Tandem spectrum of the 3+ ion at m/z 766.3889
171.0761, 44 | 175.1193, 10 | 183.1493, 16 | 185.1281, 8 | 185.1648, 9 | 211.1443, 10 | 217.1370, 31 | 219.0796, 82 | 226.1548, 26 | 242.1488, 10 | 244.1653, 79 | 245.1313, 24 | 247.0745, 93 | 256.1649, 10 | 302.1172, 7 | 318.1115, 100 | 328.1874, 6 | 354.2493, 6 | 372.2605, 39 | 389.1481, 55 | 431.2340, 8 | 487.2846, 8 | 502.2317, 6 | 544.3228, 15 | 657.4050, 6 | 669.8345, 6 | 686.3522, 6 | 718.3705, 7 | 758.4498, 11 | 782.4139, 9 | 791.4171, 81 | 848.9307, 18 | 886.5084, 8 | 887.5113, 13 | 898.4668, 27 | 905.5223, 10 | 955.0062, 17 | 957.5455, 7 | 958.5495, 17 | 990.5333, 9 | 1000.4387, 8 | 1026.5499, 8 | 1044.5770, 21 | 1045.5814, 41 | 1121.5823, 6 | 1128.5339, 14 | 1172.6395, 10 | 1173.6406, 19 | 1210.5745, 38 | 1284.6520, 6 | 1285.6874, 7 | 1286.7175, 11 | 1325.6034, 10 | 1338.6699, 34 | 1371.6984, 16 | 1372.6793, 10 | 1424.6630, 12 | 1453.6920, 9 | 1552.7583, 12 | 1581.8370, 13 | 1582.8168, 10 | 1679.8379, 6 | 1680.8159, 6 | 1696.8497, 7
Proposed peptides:
- DMAAIVDPISYTDRYVDKPK [0.99]
PTMs: none; Chemical formula: C102H161N25O33S; Precursor error: +1.7 ppm; Backbone bonds with an ion: 13 of 19; Organism: Dreissena polymorpha
Peak identities:
171.0761, 44 (unknown) | 175.1193, 10 (unknown) | 183.1493, 16 (int PI-CO) | 185.1281, 8 (int AI) | 185.1648, 9 (unknown) | 211.1443, 10 (int PI) | 217.1370, 31 (unknown) | 219.0796, 82 (a2) | 226.1548, 26 (y2-H2O) | 242.1488, 10 (unknown) | 244.1653, 79 (y2) | 245.1313, 24 (unknown) | 247.0745, 93 (b2) | 256.1649, 10 (int AAI) | 302.1172, 7 (unknown) | 318.1115, 100 (b3) | 328.1874, 6 (int IVD) | 354.2493, 6 (y3-H2O) | 372.2605, 39 (y3) | 389.1481, 55 (b4) | 431.2340, 8 (unknown) | 487.2846, 8 (y4) | 502.2317, 6 (b5) | 544.3228, 15 (unknown) | 657.4050, 6 (unknown) | 669.8345, 6 (unknown) | 686.3522, 6 (y11^2) | 718.3705, 7 (unknown) | 758.4498, 11 (unknown) | 782.4139, 9 (y13-H2O^2) | 791.4171, 81 (y13^2) | 848.9307, 18 (y14^2) | 886.5084, 8 (unknown) | 887.5113, 13 (y7-H2O) | 898.4668, 27 (y15^2) | 905.5223, 10 (y7) | 955.0062, 17 (y16^2) | 957.5455, 7 (unknown) | 958.5495, 17 (unknown) | 990.5333, 9 (y17^2) | 1000.4387, 8 (unknown) | 1026.5499, 8 (unknown) | 1044.5770, 21 (unknown) | 1045.5814, 41 (unknown) | 1121.5823, 6 (y9) | 1128.5339, 14 (unknown) | 1172.6395, 10 (unknown) | 1173.6406, 19 (unknown) | 1210.5745, 38 (unknown) | 1284.6520, 6 (y10) | 1285.6874, 7 (unknown) | 1286.7175, 11 (unknown) | 1325.6034, 10 (unknown) | 1338.6699, 34 (unknown) | 1371.6984, 16 (y11) | 1372.6793, 10 (unknown) | 1424.6630, 12 (unknown) | 1453.6920, 9 (unknown) | 1552.7583, 12 (unknown) | 1581.8370, 13 (y13) | 1582.8168, 10 (unknown) | 1679.8379, 6 (y14-NH3) | 1680.8159, 6 (unknown) | 1696.8497, 7 (y14)

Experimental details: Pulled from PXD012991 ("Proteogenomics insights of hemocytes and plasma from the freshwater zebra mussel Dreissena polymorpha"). The material is from Dreissena polymorpha. Digestion: trypsin. The mass spectrometer used for acquisition was Q Exactive.